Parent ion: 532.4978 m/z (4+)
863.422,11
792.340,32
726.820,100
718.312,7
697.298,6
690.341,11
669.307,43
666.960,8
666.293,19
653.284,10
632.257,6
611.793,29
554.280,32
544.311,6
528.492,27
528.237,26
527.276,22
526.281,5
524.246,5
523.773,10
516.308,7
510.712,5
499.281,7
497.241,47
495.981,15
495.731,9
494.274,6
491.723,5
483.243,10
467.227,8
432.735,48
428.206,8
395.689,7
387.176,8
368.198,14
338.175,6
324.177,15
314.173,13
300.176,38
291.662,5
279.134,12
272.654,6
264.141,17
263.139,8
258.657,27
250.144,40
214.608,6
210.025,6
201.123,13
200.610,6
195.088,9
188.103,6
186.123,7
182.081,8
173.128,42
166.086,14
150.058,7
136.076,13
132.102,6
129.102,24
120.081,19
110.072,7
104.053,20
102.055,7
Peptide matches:
- KRC[Carbamidomethyl]VMDDDNEVRDRATF [99%]
PTMs: carbamidomethylation on C3
Monoisotopic mass: 2125.9633 Da
Error: -0.6 ppm
Share of listed intensity explained: 49%
Bonds covered: 9 of 16
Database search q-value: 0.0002
Protein: Coatomer subunit gamma-1 (COPG1, Q9Y678)
Residues: 514-530
Order not fixed by the main ion series: R2-V4, N9-E10, V11-D13, R14-T16
Ion assignments: 102.055 Imm-E, 104.053 Imm-M, 120.081 Imm-F, 166.086 y1, 214.608 b3-NH3(2+), 264.141 b4-NH3(2+), 272.654 b4(2+), 387.176 b6-NH3(2+), 395.689 b6(2+), 428.206 b3-NH3, 432.735 y7(2+), 494.274 y4, 510.712 b8(2+), 527.276 b4-NH3, 528.237 precursor-NH3(4+), 528.492 precursor-NH3(4+)+i, 554.280 y9(2+), 611.793 y10(2+), 632.257 b10(2+), 666.960 y16(3+), 669.307 y11(2+), 718.312 y12-NH3(2+), 726.820 y12(2+), 792.340 y13(2+)

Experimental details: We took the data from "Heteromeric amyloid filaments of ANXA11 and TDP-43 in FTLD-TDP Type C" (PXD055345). The analysed material came from Homo sapiens. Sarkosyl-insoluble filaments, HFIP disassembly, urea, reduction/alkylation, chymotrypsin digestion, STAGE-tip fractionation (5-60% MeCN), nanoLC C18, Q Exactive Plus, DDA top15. Sample conditions: material: prefrontal cortex, sarkosyl-insoluble filament extract; clinical group: FTLD-TDP type C; extract: sarkosyl-insoluble, chymotrypsin digest; fraction: 1. The protease here was chymotrypsin. Instrument used: Q Exactive Plus. Fragmentation used: HCD.